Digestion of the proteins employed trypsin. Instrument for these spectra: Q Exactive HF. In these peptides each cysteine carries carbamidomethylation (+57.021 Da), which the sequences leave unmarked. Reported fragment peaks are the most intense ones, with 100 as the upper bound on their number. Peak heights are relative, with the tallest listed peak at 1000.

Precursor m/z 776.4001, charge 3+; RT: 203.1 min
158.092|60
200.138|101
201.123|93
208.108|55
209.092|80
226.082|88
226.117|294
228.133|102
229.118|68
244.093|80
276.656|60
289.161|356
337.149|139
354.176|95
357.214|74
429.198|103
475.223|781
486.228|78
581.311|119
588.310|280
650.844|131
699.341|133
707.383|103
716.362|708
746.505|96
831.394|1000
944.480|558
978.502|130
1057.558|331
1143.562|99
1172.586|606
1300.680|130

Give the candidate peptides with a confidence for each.
1) ENKNLADEIKDLLDQLGEGGR, probability 0.99

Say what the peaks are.
y3	289.161
y5	475.223
y6	588.310
y7	716.362
y8	831.394
y9	944.480
y10	1057.558
y11	1172.586
y12	1300.680
y12^2+	650.844
y13^2+	707.383
y18^2+	978.502
b2	244.093
b4	486.228
y1-NH3	158.092
y7-NH3	699.341
b2-H2O	226.082
b3-H2O	354.176
NL-CO internal	200.138
DL-CO internal	201.123
NL internal	228.133
DL internal	229.118
IKD internal	357.214
LADE internal	429.198

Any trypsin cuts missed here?
Cleavage was missed after K3 and K10, for a total of 2.

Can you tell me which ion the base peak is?
The peak at m/z 831.394 is assigned to y8, which represents the last 8 residues (DQLGEGGR), charge 1+.

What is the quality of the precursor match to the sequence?
Using the theoretical m/z of 776.3994, one obtains an error of +0.9 ppm.